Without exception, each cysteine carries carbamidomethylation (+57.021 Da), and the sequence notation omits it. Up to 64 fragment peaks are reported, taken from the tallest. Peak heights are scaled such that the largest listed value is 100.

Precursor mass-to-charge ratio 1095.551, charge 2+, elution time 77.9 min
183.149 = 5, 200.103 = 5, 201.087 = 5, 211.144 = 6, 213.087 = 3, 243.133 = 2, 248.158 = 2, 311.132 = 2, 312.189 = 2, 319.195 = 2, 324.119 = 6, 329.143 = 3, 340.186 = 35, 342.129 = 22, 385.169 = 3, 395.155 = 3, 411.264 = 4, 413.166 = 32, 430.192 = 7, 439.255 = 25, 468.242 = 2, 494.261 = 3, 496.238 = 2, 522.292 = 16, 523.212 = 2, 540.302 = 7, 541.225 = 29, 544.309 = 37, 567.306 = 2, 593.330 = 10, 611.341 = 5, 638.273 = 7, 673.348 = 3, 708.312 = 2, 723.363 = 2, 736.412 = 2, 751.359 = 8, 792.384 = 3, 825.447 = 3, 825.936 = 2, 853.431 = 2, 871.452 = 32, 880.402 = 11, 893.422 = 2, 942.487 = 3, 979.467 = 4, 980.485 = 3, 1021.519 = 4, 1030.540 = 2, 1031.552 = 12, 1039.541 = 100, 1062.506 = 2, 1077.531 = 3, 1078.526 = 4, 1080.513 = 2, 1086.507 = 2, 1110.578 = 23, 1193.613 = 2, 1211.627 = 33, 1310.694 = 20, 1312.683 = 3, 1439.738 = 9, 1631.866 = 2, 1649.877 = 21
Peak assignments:
- y2+ +TK, 248.158
- y3+ +A, 319.195
- y5+ +PQ, 544.309
- y6+ +E, 673.348
- y8+ +PT, 871.452
- y9+ +A, 942.487
- y10+ +P, 1039.541
- y11+ +A, 1110.578
- y12+ +T, 1211.627
- y13+ +V, 1310.694
- y14+ +E, 1439.738
- y16+ +PL, 1649.877
- y16++, 825.447
- b2+ +[Gln->pyro-Glu]-QT, 213.087
- b3+ +E, 342.129
- b4+ +A, 413.166
- b5+ +Q, 541.225
- b6+ +P, 638.273
- b7+ +L, 751.359
- b8+ +E, 880.402
- b9+ +V, 979.467
- b10+ +T, 1080.513
- y8-H2O+, 853.431
- y10-H2O+, 1021.519
- y12-H2O+, 1193.613
- y16-H2O+, 1631.866
- b3-H2O+, 324.119
- b4-H2O+, 395.155
- b5-H2O+, 523.212
- b10-H2O+, 1062.506
- a4+, 385.169
- a7+, 723.363
- internal PL-CO, 183.149
- internal AQ, 200.103
- internal EA, 201.087
- internal PL, 211.144
- internal LE, 243.133
- internal EAQ, 329.143
- internal PLE, 340.186
- internal TEAQ, 430.192
- internal PLEV, 439.255
- internal QPLE, 468.242
- internal PAPTE, 496.238
- internal PLEVT, 540.302
- internal PLEVTA, 611.341
Rank 1: [Gln->pyro-Glu]-QTEAQPLEVTAPAPTEPQATK
Confidence: confident, 99%
Alternatives: none
Mods: cyclisation to pyroglutamate on the N-terminus | Monoisotopic mass: 2189.0852 Da | Share of listed intensity explained: 87% | Backbone bonds with an ion: 16 of 20 | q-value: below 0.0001 | Taxon: Mus musculus | Observed mass: 2189.087 Da | Order not shown by the fragments: Q1-T2, P14-T15, P17-Q18, T20-K21

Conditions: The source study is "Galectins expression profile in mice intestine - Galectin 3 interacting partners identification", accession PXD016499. Taxonomy: Mus musculus. Experimental condition: strain: C57BL/6; material: jejunum enterocytes. Cleavage enzyme: trypsin. The peptide ions were fragmented by HCD.